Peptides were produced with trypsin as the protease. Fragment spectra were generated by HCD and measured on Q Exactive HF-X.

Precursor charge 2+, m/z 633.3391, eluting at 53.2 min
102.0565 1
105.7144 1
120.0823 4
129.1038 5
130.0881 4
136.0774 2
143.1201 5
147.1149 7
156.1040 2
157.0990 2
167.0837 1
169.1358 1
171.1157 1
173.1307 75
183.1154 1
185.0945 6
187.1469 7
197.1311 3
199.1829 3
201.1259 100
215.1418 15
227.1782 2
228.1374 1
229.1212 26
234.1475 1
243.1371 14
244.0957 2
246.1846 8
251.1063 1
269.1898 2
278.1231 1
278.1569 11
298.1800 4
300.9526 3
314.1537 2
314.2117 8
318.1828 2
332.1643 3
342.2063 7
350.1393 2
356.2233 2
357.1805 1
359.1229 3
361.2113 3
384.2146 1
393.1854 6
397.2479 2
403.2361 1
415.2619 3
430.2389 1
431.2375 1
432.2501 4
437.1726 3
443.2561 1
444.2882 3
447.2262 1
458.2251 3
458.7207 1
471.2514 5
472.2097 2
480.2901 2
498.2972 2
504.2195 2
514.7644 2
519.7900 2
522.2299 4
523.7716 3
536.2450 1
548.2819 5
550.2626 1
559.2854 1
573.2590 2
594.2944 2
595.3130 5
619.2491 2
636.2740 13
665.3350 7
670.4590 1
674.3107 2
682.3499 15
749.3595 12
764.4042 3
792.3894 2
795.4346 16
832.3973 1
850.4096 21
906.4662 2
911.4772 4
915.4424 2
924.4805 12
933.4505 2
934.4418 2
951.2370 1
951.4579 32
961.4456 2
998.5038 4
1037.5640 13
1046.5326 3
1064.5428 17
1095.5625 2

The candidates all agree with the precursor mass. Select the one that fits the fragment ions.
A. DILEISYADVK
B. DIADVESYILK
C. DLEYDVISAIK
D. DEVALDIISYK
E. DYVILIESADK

Candidate A. Matched b and y ions per candidate: 12 for A, 3 for B, 3 for C, 1 for D and 1 for E.

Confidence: probable
Ions assigned: a2 201.1259; b2 229.1212; y7 795.4346; y6 682.3499; y9 1037.5640; y8 924.4805; a3 314.2117; y2 246.1846; y1 147.1149; b3 342.2063; b4 471.2514; y1-H2O 129.1038; y5 595.3130; y1-NH3 130.0881; y4 432.2501; y3 361.2113; int(SYAD) 437.1726; imm Y 136.0774; y8-H2O 906.4662; int(ILE) 356.2233; int(YAD) 350.1393; a4 443.2561; imm E 102.0565
Apparently also in the isolation window: SLLTTLNEDMK [z=2] - y2 278.1569; y3 393.1854; b4 415.2619; y4 522.2299; y5 636.2740; y6 749.3595; y7 850.4096; y8 951.4579; y9 1064.5428